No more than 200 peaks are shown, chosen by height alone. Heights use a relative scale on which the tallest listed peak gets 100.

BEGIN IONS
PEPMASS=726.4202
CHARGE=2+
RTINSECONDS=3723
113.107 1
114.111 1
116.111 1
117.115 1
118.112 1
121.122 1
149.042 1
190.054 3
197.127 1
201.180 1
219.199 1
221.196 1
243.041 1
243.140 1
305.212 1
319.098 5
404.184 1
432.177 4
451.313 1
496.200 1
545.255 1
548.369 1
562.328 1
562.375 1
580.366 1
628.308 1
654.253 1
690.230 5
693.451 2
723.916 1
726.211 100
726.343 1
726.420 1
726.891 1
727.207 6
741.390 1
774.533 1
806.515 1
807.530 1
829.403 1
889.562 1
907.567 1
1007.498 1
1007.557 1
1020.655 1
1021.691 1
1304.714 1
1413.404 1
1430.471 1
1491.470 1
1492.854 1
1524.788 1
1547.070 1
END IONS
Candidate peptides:
1. (ac)-M(ox)ELITILEK(itraq8)	99%
Mods: acetylation on the N-terminus, oxidation on M1 and an iTRAQ 8-plex tag on K9
Chemical formula: C58[13C]7H114N13[15N]O20S
Monoisotopic mass: 1450.8260 Da
Error: -0.1 ppm
Intensity explained: 18%
Taxon: Homo sapiens
Neutral mass: 1450.826 Da
Ion assignments: 319.098 = b2; 432.177 = b3; 190.054 = b1; 693.451 = y3; 907.567 = y5; 451.313 = y1; 580.366 = y2; 628.308 = b5-H2O; 741.390 = b6-H2O; 545.255 = b4; 1020.655 = y6; 806.515 = y4; 404.184 = a3; 726.420 = precursor²⁺; 121.122 = reporter; 116.111 = reporter; 305.212 = intact tag; 117.115 = reporter; 118.112 = reporter; 889.562 = y5-H2O; 113.107 = reporter; 114.111 = reporter

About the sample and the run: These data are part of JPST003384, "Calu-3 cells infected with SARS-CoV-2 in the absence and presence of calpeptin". The material is from Homo sapiens. Sample conditions: strain: Calu-3; material: cells. The proteins had been digested by trypsin. The data come from TripleTOF 5600.